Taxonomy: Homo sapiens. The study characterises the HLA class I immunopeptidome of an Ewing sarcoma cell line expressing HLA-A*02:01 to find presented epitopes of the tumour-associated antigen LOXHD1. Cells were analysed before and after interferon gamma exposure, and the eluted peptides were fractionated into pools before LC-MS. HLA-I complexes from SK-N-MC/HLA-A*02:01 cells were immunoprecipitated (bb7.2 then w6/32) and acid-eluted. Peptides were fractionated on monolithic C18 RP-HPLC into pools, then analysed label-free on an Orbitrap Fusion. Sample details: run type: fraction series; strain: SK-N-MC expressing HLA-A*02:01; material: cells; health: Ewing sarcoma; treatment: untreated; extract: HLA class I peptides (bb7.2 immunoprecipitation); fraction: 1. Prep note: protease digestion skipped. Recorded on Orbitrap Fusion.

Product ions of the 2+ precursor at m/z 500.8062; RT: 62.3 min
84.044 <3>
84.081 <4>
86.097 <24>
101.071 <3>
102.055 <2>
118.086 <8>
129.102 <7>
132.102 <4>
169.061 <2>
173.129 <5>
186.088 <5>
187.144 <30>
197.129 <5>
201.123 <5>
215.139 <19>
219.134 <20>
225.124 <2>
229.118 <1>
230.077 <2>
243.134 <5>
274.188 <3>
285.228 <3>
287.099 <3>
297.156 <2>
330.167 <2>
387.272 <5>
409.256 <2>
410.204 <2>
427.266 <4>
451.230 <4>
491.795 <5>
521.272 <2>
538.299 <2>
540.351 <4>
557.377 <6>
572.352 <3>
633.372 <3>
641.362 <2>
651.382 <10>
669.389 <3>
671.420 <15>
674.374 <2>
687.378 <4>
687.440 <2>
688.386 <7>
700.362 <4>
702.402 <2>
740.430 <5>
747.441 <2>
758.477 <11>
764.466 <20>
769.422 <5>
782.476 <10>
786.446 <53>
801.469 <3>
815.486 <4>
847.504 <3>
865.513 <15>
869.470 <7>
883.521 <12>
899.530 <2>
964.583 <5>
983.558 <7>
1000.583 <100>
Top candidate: ELANKLITV, 99%
Explained intensity: 35% | Bonds covered: 5 of 8 | Protein match: CCAAT/enhancer-binding protein zeta (CEBPZ, Q03701) | Position in protein: 456-464 | Species: Homo sapiens | Precursor neutral mass: 999.598 Da
Ion assignments:
| m/z | ion |
|---|---|
| 118.086 | y1 |
| 219.134 | y2 |
| 687.440 | y6 |
| 758.477 | y7 |
| 243.134 | b2 |
| 669.389 | b6 |
| 782.476 | b7 |
| 883.521 | b8 |
| 201.123 | y2-H2O |
| 225.124 | b2-H2O |
| 410.204 | b4-H2O |
| 538.299 | b5-H2O |
| 651.382 | b6-H2O |
| 764.466 | b7-H2O |
| 865.513 | b8-H2O |
| 102.055 | a1 |
| 215.139 | a2 |
| 491.795 | precursor-H2O++ |
| 427.266 | int. LANK |
| 84.044 | imm. E-H2O |
| 84.081 | imm. K-NH3 |
| 86.097 | imm. L/I |
Likely co-fragmented peptide: TLDNGIIRV, charge 2, m/z 500.79; its peaks: y2 274.188, b3 330.167, y3 387.272, y5 557.377, y6 671.420, y7 786.446, y8 899.530